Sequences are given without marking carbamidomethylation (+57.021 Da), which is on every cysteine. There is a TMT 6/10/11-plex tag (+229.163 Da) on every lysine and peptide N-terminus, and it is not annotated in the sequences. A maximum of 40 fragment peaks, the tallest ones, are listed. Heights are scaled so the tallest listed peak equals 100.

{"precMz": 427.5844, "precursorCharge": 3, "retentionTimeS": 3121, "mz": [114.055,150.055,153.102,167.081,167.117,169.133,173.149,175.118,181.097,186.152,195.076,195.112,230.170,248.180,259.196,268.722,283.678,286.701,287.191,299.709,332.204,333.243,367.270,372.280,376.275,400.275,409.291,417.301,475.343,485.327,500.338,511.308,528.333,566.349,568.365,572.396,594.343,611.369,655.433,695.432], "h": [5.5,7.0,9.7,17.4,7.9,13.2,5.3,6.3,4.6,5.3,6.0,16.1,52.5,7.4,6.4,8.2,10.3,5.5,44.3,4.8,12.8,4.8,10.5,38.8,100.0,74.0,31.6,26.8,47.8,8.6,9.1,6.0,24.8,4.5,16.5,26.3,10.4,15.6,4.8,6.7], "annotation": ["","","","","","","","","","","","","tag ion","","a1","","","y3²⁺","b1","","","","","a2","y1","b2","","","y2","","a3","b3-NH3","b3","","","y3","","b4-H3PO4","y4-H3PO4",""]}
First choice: GLQT[Phospho]PVK [99%]
Mods: phosphorylation on T4 | Molecular formula: C49[13C]8H100N11[15N]2O17P | Error: +0.5 ppm | Intensity explained: 63% | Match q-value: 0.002 | Protein match: Synemin (SYNM, O15061) | Location: 595-601 | Organism: Homo sapiens | Order not fixed by the main ion series: none

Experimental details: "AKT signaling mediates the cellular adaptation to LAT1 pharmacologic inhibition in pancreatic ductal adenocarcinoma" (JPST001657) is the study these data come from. The origin of the sample is Homo sapiens. Proteins were cut into peptides with trypsin. Run on Q Exactive.